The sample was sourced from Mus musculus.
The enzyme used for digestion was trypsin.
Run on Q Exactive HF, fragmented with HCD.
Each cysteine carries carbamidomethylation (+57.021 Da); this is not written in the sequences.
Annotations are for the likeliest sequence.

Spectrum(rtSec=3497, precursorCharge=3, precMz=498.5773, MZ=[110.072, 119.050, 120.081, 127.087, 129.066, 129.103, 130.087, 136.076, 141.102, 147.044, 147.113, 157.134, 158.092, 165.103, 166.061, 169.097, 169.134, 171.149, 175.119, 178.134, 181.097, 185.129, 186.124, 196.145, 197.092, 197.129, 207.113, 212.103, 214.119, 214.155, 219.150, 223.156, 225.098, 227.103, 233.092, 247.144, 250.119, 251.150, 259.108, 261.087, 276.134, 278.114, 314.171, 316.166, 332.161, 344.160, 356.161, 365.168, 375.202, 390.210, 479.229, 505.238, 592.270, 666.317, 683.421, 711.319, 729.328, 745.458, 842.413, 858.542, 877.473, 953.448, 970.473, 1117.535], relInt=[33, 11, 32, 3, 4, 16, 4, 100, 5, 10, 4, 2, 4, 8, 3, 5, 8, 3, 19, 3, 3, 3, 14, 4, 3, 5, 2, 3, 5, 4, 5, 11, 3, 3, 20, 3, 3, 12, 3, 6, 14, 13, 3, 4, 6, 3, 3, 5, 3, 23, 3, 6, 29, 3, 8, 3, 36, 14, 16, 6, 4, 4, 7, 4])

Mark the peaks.
175.119 is y1+, 390.210 is y3+, 505.238 is y4+, 592.270 is y5+, 729.328 is y6+, 365.168 is y6++, 842.413 is y7+, 970.473 is y8+, 1117.535 is y9+, 278.114 is b2+, 158.092 is y1-NH3+, 711.319 is y6-H2O+, 356.161 is y6-H2O++, 953.448 is y8-NH3+, 261.087 is b2-NH3+, 250.119 is a2+, 186.124 is int. NV-CO, 214.119 is int. NV, 219.150 is int. VF-CO, 223.156 is int. IH-CO, 225.098 is int. HS, 247.144 is int. VF, 251.150 is int. IH, 276.134 is int. FQ, 375.202 is int. VFQ, 110.072 is imm(H), 120.081 is imm(F), 136.076 is imm(Y)

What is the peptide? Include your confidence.
YNVFQIHSDSQR
Chance of being right: 99%